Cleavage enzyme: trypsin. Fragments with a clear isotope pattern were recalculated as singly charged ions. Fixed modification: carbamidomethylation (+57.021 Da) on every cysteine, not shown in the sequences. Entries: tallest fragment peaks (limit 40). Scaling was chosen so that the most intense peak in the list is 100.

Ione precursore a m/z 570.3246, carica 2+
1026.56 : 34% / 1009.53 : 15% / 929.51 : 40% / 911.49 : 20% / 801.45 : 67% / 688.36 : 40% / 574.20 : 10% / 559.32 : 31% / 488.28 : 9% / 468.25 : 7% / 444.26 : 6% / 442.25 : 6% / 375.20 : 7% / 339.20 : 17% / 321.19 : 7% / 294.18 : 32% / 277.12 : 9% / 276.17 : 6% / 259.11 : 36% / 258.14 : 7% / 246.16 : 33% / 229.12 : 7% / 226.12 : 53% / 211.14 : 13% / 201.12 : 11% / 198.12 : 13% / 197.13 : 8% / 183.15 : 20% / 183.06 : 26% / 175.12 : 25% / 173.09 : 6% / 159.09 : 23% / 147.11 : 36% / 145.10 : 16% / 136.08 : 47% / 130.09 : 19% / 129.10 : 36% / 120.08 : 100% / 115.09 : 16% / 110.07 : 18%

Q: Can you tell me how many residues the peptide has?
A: Its length is 10 residues.

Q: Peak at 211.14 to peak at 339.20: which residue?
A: It works out to 128.06, which fits glutamine (Q) (residue mass 128.06).

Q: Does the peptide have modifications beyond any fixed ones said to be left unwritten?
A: No, none to report.

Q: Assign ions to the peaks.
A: 175.12 -> y1; 183.15 -> a2; 198.12 -> internal PQ-CO; 211.14 -> b2; 226.12 -> internal PQ; 246.16 -> y2; 321.19 -> b3-H2O; 339.20 -> b3; 375.20 -> y3; 488.28 -> y4; 559.32 -> y5; 688.36 -> y6; 801.45 -> y7; 911.49 -> y8-H2O; 929.51 -> y8; 1009.53 -> y9-NH3; 1026.56 -> y9

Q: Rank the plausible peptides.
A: LPQLEALEAR
Probability correct: 99%

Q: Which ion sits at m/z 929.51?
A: The peak at m/z 929.51 is y8: the last 8 residues (QLEALEAR), charge 1+.